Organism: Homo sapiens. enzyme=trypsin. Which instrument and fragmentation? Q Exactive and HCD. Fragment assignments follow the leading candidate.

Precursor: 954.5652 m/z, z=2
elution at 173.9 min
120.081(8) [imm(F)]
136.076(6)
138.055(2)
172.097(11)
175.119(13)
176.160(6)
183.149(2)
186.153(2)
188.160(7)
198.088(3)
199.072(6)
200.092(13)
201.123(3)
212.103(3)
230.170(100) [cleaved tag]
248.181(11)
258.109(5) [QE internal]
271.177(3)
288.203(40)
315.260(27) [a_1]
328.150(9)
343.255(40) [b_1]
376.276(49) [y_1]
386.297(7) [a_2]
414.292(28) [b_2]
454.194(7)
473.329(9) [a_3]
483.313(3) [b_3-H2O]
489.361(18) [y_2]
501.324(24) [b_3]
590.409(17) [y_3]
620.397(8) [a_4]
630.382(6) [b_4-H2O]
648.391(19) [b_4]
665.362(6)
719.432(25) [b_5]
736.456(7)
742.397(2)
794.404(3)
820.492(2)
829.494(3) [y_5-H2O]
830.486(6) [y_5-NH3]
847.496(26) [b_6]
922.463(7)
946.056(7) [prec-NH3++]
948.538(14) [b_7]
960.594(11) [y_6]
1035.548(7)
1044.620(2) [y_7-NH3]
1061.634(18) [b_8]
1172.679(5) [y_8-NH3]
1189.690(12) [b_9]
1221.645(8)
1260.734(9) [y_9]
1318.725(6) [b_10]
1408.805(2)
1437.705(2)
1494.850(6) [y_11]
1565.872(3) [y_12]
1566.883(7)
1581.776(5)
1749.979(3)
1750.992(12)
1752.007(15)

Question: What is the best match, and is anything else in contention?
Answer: [TMT6plex]-LASFAQTLQETLK[TMT6plex] (0.99)

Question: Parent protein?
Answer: Endonuclease/exonuclease/phosphatase family domain-containing protein 1 (EEPD1, Q7L9B9), residues 426 to 438.

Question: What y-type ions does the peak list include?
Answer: y1, y2, y3, y6, y9, y11 and y12.